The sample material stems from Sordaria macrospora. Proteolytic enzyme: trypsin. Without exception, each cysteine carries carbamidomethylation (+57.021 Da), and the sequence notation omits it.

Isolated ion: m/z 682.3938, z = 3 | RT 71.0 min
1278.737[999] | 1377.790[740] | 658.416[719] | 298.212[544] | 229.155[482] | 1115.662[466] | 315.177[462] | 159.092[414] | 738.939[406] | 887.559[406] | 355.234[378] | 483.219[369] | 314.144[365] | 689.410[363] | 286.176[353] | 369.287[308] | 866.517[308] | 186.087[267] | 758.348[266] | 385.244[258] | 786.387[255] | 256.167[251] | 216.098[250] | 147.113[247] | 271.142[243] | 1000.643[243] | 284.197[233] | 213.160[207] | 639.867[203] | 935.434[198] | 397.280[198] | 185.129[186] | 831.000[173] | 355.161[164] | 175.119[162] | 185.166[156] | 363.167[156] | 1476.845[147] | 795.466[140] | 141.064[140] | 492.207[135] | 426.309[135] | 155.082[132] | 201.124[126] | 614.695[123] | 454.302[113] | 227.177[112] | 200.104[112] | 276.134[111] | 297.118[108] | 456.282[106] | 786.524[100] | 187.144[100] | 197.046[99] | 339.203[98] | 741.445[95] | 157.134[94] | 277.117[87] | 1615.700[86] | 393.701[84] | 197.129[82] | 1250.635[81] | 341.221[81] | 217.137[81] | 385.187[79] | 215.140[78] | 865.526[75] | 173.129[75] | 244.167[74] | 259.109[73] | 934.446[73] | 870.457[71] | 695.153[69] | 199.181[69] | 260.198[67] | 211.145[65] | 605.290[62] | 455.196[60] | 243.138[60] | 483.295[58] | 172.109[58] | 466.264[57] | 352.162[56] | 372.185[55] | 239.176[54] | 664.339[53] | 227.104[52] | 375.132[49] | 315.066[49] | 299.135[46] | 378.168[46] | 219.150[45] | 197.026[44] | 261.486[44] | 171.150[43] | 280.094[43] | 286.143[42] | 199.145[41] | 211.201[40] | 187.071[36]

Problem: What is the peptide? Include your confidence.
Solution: NAQAALVVYDLTKPTSLIK - confident

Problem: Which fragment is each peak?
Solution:
ion	m/z
y1	147.113
y2	260.198
y3^2	187.144
y6	658.416
y8	887.559
y9	1000.643
y10	1115.662
y11	1278.737
y11^2	639.867
y12	1377.790
y12^2	689.410
y13	1476.845
y13^2	738.939
y14^2	795.466
y15^2	831.000
y16^2	866.517
b2	186.087
b3	314.144
b4	385.187
y7-17^2	385.244
b3-17	297.118
AAL internal	256.167
AQA internal	271.142
ALV internal	284.197
PTS internal	286.143
AALV internal	355.234
VYD internal	378.168

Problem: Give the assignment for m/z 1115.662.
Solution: Peak m/z 1115.662 -> y10: the last 10 residues (DLTKPTSLIK), charge 1+.

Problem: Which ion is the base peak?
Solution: That's y11 at m/z 1278.737, in other words the last 11 residues (YDLTKPTSLIK), charge 1+.